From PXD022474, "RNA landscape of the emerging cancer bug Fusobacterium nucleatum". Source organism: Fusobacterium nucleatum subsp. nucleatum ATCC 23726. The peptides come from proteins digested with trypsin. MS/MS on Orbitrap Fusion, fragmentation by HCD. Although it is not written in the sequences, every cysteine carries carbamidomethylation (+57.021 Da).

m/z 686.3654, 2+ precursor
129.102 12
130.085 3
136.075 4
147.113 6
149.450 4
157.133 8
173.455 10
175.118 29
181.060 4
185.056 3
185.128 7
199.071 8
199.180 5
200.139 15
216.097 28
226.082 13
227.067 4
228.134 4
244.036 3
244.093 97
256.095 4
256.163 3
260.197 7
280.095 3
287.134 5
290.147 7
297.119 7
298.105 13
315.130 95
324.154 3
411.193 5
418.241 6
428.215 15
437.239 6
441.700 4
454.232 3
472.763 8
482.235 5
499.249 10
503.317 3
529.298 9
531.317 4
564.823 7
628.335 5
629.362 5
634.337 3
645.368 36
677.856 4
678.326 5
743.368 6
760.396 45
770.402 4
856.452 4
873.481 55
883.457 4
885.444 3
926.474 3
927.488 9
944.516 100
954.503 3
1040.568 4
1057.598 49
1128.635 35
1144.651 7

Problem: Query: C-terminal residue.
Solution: R, that is, arginine.

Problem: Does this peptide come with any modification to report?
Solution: No modifications to list.

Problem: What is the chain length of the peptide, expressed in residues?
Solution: Residues: 12.

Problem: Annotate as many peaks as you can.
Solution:
* 175.118 = y1
* 290.147 = y2
* 418.241 = y3
* 531.317 = y4
* 645.368 = y5
* 760.396 = y6
* 873.481 = y7
* 437.239 = y7++
* 944.516 = y8
* 472.763 = y8++
* 1057.598 = y9
* 529.298 = y9++
* 1128.635 = y10
* 564.823 = y10++
* 244.093 = b2
* 315.130 = b3
* 428.215 = b4
* 499.249 = b5
* 954.503 = b9
* 628.335 = y5-NH3
* 743.368 = y6-NH3
* 856.452 = y7-NH3
* 927.488 = y8-NH3
* 1040.568 = y9-NH3
* 226.082 = b2-H2O
* 227.067 = b2-NH3
* 297.119 = b3-H2O
* 298.105 = b3-NH3
* 411.193 = b4-NH3
* 216.097 = a2
* 287.134 = a3
* 677.856 = precursor-NH3++
* 157.133 = int AL-CO
* 185.128 = int AL
* 200.139 = int NL-CO
* 228.134 = int NL

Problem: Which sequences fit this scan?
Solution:
#1 NEALAIDNLKDR - 0.99

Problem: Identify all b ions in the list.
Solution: b2, b3, b4, b5 and b9.

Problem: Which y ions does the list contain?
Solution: y1, y2, y3, y4, y5, y6, y7, y8, y9 and y10.